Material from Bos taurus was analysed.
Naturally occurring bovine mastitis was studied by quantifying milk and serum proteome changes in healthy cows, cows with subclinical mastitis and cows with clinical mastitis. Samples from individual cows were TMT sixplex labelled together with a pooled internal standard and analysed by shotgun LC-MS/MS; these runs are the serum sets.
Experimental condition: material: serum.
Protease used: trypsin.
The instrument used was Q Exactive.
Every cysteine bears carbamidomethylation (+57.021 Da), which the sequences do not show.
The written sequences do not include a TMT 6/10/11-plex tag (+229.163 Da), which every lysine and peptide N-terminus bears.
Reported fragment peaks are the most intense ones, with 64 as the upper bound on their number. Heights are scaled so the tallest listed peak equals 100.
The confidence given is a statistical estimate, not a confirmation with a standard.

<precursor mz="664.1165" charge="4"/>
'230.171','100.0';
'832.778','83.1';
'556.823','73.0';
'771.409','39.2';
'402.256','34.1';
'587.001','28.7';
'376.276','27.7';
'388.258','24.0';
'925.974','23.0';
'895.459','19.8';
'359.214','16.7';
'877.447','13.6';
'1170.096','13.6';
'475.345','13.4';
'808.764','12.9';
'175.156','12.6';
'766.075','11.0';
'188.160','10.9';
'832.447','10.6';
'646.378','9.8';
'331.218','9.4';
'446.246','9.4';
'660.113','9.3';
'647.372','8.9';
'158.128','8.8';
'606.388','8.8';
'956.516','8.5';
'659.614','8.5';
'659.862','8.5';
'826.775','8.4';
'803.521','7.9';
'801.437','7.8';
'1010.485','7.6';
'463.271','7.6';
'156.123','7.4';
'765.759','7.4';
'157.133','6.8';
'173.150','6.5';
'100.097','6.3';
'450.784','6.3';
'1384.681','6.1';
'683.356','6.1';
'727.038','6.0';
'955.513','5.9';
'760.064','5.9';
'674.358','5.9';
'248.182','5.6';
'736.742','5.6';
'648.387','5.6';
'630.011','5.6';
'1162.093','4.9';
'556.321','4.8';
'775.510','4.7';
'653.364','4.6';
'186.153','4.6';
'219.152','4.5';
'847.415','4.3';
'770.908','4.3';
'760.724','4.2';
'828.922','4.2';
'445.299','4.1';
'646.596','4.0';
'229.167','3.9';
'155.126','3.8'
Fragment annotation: y1+ +K (376.28), y2+ +V (475.35), y3+ +M (606.39), y5+ +EC (895.46), y6+ +D (1010.49), y9++ +SSK (771.41), y10++ +D (828.92), y11++ +P (877.45), y12++ +P (925.97), y13+++ +K (736.74), b1+ +E (359.21), b2+ +S (446.25), b3++ +K (402.26), b4++ +P (450.78), b6++ +PD (556.82), b10+++ (587.00), b11+++ +E (630.01), b12+++ +C (683.36), b13+++ +M (727.04), b14+++ +V (760.06), a1+ (331.22), a3+ (775.51), p-H2O++++ (659.61), p-NH3++++ (659.86), internal SK (445.30), tag ion (230.17), p-NH3++++ 13C (660.11)
Proposed peptide: ESKPPDSSKDECMVK (confidence 99%)
Formula: C102[13C]16H197N23[15N]4O36S2; Monoisotopic mass: 2652.4274 Da; Precursor error: +3.6 ppm; Share of listed intensity explained: 58%; Bond coverage: 12 of 14; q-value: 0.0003; Precursor neutral mass: 2652.437 Da; Order not fixed by the main ion series: S7-K9